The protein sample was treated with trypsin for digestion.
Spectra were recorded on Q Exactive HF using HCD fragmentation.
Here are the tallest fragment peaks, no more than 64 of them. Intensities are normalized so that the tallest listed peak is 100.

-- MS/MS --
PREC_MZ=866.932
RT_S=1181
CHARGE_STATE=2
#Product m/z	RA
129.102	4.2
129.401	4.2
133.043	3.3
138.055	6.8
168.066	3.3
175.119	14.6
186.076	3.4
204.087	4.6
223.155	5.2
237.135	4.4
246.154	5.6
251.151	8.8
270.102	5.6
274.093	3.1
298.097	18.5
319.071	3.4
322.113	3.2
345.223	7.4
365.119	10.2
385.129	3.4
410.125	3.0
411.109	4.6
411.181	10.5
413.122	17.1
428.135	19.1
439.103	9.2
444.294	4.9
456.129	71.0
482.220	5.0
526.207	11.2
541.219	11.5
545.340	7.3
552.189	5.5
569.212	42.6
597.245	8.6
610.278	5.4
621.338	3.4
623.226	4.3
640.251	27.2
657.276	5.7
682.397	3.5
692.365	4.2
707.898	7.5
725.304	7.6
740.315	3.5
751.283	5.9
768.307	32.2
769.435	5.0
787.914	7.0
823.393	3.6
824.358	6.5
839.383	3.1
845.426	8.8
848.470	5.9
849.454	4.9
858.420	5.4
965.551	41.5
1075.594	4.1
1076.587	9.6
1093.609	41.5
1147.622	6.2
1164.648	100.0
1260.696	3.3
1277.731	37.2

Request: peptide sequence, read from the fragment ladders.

From precursor m/z 866.932 and charge 2+, the neutral mass comes to 1731.849 Da.

y series, C-terminal end first, starting from the mass of water plus a proton (19.018):
y1 175.119: +156.101 = R
y2 246.154: +71.035 = A
y3 345.223: +99.069 = V
y4 444.294: +99.071 = V
y5 545.340: +101.046 = T
y6 682.397: +137.057 = H
y7 769.435: +87.038 = S
y9 965.551: +196.116 = tentatively P + V, order unknown
y10 1093.609: +128.058 = Q
y11 1164.648: +71.039 = A
y12 1277.731: +113.083 = L/I
Between the last y ion and the whole peptide (MH+): 455.13 = a gap of unknown composition

b ions read from the N-terminal end; the starting point is a proton (1.007):
b? 319.071: +318.064 = a gap of unknown composition
b? 456.129: +137.058 = H
b? 569.212: +113.083 = L/I
b? 640.251: +71.039 = A
b? 768.307: +128.056 = Q

From these steps alone: <318.064>HLAQ<196.116>SHTVVAR. I and L are not distinguished.

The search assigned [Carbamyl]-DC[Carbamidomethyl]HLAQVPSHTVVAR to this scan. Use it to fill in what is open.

318.064: [Carbamyl]-DC[Carbamidomethyl], 318.063 by calculation
196.116: VP, 196.121 by calculation
Peptide mass: 1731.847 Da (calculated).

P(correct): 90%
Annotation:
133.043  imm(C(cam))
175.119  y1
223.155  int HL-28
246.154  y2
251.151  int HL
270.102  int C[Carbamidomethyl]H-28
298.097  int C[Carbamidomethyl]H
319.071  b2
345.223  y3
411.181  int C[Carbamidomethyl]HL
428.135  a3
444.294  y4
456.129  b3
482.220  int C[Carbamidomethyl]HLA
541.219  a4
545.340  y5
569.212  b4
621.338  int PSHTVV
640.251  b5
682.397  y6
707.898  y13(2+)
740.315  a6
751.283  b6-17
768.307  b6
769.435  y7
787.914  y14(2+)
848.470  y8-18
849.454  y8-17
858.420  precursor-17(2+)
965.551  y9
1075.594  y10-18
1076.587  y10-17
1093.609  y10
1147.622  y11-17
1164.648  y11
1260.696  y12-17
1277.731  y12